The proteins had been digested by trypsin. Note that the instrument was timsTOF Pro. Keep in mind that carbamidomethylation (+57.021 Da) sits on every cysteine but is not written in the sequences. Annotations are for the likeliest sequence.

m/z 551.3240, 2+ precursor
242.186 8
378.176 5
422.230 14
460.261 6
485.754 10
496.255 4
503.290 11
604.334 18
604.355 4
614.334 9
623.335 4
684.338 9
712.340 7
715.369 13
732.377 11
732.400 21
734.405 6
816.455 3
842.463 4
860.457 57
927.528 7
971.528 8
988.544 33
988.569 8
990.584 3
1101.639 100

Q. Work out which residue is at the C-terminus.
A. Arginine, symbol R.

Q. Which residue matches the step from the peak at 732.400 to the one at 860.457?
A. Delta = 128.057; match: glutamine (Q) (residue mass 128.059).

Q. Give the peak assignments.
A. {"precursor": 1101.639, "y7": 860.457, "y8": 988.544, "y6": 732.400, "y5": 604.334, "y6-NH3": 715.369, "y4": 503.290, "b2": 242.186, "y8-NH3": 971.528, "b8": 927.528, "y7-H2O": 842.463}

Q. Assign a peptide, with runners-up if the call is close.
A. IKQQTNTIR 99%

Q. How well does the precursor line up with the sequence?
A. The expected m/z is 551.3224, making the error +2.9 ppm.

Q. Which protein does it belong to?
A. Uncharacterized protein (Fjoh_4288, A5FBW9), residues 161 to 169.

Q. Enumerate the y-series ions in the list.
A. y4, y5, y6, y7 and y8.

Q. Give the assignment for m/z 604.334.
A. The ion at m/z 604.334 is y5, corresponding to the last 5 residues (TNTIR), charge 1+.